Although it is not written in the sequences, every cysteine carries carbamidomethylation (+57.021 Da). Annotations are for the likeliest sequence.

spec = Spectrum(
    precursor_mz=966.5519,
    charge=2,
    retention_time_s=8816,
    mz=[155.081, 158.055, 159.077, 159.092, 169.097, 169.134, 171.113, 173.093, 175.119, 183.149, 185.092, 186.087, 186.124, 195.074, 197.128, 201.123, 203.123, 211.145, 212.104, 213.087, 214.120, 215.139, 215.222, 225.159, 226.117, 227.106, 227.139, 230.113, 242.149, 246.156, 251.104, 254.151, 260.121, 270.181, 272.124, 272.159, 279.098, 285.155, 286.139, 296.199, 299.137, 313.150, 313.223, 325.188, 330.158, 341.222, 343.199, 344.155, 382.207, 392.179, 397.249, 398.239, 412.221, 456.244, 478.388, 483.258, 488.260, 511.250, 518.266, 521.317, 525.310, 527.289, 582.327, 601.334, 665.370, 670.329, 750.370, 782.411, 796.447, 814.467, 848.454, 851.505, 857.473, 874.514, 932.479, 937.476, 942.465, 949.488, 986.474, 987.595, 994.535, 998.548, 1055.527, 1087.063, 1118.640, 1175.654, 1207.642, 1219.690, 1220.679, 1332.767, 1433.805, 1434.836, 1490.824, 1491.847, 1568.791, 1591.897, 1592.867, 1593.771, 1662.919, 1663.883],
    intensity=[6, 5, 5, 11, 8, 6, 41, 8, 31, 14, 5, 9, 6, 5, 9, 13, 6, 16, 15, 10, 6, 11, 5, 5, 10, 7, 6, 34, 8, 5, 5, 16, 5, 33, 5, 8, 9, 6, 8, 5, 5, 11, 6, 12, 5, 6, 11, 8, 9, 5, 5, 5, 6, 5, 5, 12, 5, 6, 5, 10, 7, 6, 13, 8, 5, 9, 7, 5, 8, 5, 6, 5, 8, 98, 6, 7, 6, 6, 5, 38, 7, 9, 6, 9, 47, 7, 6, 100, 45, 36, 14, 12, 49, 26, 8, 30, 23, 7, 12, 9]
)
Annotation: internal AT-H2O 155.08 | internal TG 159.08 | internal PA 169.10 | b2 171.11 | internal AT 173.09 | y1 175.12 | internal LP-CO 183.15 | internal TI-H2O 197.13 | internal LP 211.15 | internal ATG-H2O 212.10 | internal TI 215.14 | internal ATG 230.11 | internal AVA 242.15 | internal VAT-H2O 254.15 | b3 270.18 | internal VAT 272.16 | a4 313.22 | b4 341.22 | internal AVAT 343.20 | b7-H2O 582.33 | y11-H2O++ 601.33 | y15++ 796.45 | b9 814.47 | y8 874.51 | y9 987.60 | y10 1118.64 | y11 1219.69 | y12 1332.77 | y13 1433.81 | y14 1490.82 | y15 1591.90 | y16 1662.92
Best match: VAVATGTITMLPATFALVR
Confidence in the match: 99%
Mods: none
Monoisotopic mass: 1931.0914 Da
Intensity explained: 58%
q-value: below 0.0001
Organism: Cupriavidus metallidurans
Measured neutral mass: 1931.089 Da
Order taken from the database: V1-A2, P12-V18

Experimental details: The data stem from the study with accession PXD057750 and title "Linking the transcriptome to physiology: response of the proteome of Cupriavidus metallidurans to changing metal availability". The sample analysed here came from Cupriavidus metallidurans CH34. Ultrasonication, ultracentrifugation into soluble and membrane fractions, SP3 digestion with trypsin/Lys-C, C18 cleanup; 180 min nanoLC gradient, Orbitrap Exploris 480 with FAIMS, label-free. The sample: medium: Tris-buffered mineral salt medium with sodium gluconate. Peptides were generated by digestion with trypsin. Fragmentation by HCD; spectra measured on Orbitrap Exploris 480.